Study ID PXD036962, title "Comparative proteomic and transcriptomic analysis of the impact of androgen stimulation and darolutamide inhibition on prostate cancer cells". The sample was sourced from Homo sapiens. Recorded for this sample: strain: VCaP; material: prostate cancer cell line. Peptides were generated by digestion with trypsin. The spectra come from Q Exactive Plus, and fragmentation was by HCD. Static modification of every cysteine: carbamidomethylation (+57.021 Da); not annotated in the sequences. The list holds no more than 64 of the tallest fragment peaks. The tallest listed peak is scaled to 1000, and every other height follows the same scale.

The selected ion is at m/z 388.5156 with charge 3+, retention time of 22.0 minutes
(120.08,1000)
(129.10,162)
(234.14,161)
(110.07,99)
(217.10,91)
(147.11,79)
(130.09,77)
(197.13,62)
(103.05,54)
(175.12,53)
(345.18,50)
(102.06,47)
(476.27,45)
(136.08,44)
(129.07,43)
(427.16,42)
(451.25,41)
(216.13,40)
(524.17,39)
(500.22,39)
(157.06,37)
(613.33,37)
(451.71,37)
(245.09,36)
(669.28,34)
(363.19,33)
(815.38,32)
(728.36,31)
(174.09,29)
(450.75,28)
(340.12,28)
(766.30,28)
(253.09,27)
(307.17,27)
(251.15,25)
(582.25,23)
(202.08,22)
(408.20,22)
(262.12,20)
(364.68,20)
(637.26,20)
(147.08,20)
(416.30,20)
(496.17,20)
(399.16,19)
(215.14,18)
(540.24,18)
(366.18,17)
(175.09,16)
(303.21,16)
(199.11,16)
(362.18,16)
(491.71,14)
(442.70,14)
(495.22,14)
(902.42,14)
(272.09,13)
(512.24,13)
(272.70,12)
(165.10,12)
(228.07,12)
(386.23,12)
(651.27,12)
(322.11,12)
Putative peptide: FNSSDHIESK
Certainty: 0.99
Elemental formula: C49H74N14O19
Theoretical neutral mass: 1162.5255 Da
Error: -0.4 ppm
Explained intensity: 73%
Protein match: H/ACA ribonucleoprotein complex non-core subunit NAF1 (NAF1, Q96HR8)
Residues: 256-265
Neutral mass: 1162.525 Da
Stretches of unproven order: F1-N2
Peaks accounted for:
102.06,immonium E
110.07,immonium H
120.08,immonium F
129.10,y1-H2O+
130.09,y1-NH3+
147.11,y1+
174.09,NS-CO internal
202.08,NS internal
216.13,y2-H2O+
234.14,y2+
245.09,b2-NH3+
251.15,HI internal
253.09,DH internal
262.12,b2+
307.17,y5++
322.11,SDH-H2O internal
340.12,SDH internal
345.18,y3-H2O+
363.19,y3+
364.68,y6++
366.18,DHI internal
408.20,y7++
427.16,SSDH internal
442.70,y8-H2O++
451.71,y8++
476.27,y4+
495.22,DHIE internal
500.22,y9-NH3++
613.33,y5+
728.36,y6+
815.38,y7+
902.42,y8+